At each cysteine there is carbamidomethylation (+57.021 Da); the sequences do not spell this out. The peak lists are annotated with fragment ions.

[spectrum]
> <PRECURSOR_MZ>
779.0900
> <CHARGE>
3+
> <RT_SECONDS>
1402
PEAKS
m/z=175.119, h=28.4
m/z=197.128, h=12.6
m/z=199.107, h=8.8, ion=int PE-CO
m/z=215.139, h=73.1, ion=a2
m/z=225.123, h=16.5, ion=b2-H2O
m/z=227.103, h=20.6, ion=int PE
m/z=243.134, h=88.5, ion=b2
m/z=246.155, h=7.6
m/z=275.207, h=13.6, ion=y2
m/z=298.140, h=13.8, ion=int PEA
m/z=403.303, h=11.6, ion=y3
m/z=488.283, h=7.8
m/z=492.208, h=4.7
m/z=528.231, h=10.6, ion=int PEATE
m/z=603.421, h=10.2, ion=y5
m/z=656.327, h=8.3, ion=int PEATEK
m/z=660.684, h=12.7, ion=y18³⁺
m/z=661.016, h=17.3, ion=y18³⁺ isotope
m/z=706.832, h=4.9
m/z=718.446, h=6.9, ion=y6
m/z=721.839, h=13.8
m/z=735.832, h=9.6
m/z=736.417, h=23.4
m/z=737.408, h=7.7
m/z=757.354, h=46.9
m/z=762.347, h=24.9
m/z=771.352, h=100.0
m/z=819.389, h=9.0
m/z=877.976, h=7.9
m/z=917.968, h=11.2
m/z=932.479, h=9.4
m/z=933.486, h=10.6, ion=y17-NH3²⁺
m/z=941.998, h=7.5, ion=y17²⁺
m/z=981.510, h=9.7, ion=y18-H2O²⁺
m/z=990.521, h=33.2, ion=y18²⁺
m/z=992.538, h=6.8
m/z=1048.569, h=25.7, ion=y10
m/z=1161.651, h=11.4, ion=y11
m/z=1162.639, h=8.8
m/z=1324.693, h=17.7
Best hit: ELIPEATEKYLGGTDDTVKKK [90%]
Calculated mass: 2334.2319 Da; Error: +7.0 ppm; Share of listed intensity explained: 53%; Bond coverage: 9 of 20; Protein's organism: Homo sapiens; Precursor neutral mass: 2334.248 Da; Residues the ladder does not order: E1-L2, E5-Y10, G12-D15, T17-V18

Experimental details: This one is from Homo sapiens. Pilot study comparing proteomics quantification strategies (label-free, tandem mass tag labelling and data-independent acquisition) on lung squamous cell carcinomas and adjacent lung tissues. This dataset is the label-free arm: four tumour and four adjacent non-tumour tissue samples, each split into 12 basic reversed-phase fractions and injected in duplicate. Experimental condition: material: lung tissue; clinical group: lung squamous cell carcinoma tumor; method: label-free LC-MS/MS, Q Exactive, basic reversed-phase fractionation; fraction: bRPLC fraction 02. Enzyme used for proteolysis: trypsin. These are HCD spectra.